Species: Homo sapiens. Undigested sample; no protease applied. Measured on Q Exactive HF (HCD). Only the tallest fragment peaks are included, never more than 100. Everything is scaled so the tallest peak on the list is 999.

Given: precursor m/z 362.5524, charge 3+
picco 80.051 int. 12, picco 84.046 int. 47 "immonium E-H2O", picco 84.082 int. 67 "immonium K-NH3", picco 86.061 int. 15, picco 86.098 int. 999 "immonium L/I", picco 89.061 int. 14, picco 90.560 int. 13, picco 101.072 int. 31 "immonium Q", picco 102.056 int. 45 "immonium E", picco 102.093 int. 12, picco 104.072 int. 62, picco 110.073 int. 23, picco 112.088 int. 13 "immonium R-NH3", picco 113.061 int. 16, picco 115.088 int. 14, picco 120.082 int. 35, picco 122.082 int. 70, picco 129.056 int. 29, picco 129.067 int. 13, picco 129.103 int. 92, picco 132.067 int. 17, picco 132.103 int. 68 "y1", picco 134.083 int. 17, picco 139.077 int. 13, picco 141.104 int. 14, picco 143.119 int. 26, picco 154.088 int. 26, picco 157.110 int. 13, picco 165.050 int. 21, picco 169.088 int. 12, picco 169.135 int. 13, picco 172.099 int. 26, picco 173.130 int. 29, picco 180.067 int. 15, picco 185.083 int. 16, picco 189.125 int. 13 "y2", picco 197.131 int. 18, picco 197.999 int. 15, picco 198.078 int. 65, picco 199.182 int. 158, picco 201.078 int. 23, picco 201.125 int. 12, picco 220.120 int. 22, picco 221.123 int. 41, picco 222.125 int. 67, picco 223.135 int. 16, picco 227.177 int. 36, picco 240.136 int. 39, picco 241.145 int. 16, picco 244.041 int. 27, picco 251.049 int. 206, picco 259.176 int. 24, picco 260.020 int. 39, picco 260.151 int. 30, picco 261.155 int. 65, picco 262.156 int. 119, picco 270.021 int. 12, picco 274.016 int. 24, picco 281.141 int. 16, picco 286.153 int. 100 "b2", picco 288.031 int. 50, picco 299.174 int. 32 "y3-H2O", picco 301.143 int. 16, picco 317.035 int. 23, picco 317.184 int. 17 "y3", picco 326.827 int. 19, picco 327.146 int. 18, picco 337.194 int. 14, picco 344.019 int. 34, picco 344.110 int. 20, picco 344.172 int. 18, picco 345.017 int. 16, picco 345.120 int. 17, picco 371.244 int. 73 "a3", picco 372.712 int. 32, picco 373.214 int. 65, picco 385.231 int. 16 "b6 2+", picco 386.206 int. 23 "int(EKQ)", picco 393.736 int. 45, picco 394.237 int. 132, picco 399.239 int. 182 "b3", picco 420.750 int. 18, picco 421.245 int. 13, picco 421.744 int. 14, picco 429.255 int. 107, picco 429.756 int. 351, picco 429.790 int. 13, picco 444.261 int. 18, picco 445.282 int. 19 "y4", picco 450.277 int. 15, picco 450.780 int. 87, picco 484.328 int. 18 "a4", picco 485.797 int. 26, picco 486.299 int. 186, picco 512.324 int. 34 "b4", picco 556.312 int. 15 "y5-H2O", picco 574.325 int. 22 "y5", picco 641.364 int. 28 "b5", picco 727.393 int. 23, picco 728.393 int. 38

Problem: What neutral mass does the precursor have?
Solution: Multiplying (m/z − 1.00728) by 3 gives a neutral mass of 1084.635 Da.

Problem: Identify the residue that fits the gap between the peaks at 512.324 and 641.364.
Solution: Delta = 129.040; match: glutamate (E) (residue mass 129.043).

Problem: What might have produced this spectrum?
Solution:
1) RELLEKQGI - 99%